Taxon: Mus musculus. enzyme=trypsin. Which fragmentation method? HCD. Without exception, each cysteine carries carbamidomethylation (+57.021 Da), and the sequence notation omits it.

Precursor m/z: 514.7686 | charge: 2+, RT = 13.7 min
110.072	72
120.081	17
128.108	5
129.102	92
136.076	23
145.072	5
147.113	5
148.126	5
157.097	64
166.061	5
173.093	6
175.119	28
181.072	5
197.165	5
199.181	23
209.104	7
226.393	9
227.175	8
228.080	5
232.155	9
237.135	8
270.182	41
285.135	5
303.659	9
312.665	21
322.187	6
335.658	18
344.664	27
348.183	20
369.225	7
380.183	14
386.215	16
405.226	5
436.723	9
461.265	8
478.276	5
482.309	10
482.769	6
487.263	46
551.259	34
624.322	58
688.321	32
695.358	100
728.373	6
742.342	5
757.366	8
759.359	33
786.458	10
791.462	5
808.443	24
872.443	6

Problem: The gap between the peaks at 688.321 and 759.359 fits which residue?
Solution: The residue matching the gap of 71.038 is alanine (A), residue mass 71.037.

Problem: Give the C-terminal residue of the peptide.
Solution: Arginine (R).

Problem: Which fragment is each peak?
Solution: 175.119 = y1 +R, 551.259 = y4 +TQM(+15.99), 688.321 = y5 +H, 344.664 = y5²⁺, 759.359 = y6 +A, 380.183 = y6²⁺, 872.443 = y7 +I, 436.723 = y7²⁺, 157.097 = b1 +(+43.01)-I, 270.182 = b2 +I, 478.276 = b4 +AH, 386.215 = y3-CH4SO, 487.263 = y4-CH4SO, 624.322 = y5-CH4SO, 312.665 = y5-CH4SO²⁺, 335.658 = y5-H2O²⁺, 695.358 = y6-CH4SO, 348.183 = y6-CH4SO²⁺, 808.443 = y7-CH4SO, 129.102 = a1, 482.769 = prec-CH4SO²⁺, 209.104 = int(AH), 322.187 = int(IAH), 110.072 = imm(H)

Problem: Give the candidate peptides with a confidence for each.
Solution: (+43.01)-IIAHTQM(+15.99)R (prob. 90%)

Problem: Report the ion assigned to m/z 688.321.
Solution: m/z 688.321 represents y5, namely the last 5 residues (HTQMR), charge 1+.

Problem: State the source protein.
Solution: Large ribosomal subunit protein uL3 (Rpl3, P27659), residues 162 to 169.

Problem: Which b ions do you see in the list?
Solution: b1, b2 and b4.